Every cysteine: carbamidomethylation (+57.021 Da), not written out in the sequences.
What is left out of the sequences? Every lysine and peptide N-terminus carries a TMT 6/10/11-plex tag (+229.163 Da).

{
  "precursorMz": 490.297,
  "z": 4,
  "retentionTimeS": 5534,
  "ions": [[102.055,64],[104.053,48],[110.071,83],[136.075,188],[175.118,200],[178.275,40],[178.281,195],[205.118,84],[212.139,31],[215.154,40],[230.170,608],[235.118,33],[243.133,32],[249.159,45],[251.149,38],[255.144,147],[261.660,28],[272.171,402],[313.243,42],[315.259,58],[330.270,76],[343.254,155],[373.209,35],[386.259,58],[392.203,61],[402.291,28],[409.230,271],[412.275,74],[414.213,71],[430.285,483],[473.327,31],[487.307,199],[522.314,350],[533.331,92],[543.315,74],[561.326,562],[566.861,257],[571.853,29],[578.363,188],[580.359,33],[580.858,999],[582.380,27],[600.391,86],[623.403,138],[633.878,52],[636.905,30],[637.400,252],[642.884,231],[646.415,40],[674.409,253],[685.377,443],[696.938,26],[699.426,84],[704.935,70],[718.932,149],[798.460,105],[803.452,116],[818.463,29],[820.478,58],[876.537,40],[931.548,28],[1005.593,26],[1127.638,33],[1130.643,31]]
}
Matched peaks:
580.858 b6^2
230.170 tag ion
561.326 b3
430.285 b2
685.377 y5
272.171 y2
522.314 y4
409.230 y3
674.409 b4
637.400 b7^2
642.884 y8^2
175.118 y1
487.307 internal EK
136.075 imm(Y)
578.363 y7^2
343.254 b1
718.932 b8^2
255.144 y2-NH3
803.452 b5
798.460 y6
533.331 a3
600.391 internal LEK
699.426 y9^2
205.118 y3^2
110.071 imm(H)
412.275 b2-H2O
543.315 b3-H2O
414.213 internal YIH
102.055 imm(E)
392.203 y3-NH3
315.259 a1
633.878 y8-H2O^2
104.053 imm(M)
646.415 a4
251.149 internal IH
235.118 internal HP
243.133 internal LE
571.853 b6-H2O^2
402.291 a2
261.660 y4^2
582.380 internal LEK-H2O
Plausible peptides: {"ISMLEKIYIHPR": "99%"}
Formula: C85[13C]8H154N20[15N]2O21S
Calculated mass: 1957.1589 Da
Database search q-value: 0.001

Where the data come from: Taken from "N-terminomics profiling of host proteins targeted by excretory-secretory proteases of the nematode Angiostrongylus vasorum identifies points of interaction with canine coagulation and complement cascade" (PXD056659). The study covers Canis lupus familiaris and Angiostrongylus vasorum. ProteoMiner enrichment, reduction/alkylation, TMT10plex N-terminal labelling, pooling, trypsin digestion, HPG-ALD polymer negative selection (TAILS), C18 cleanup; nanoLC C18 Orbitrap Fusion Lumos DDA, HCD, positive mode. Experimental condition: material: serum; health: healthy; tmt channels: Angiostrongylus vasorum ESP-treated and PBS control, 5 dogs each; extract: post-polymer N-terminal peptides (TAILS). The peptides result from digestion with trypsin. Run on Orbitrap Fusion Lumos, fragmented with HCD.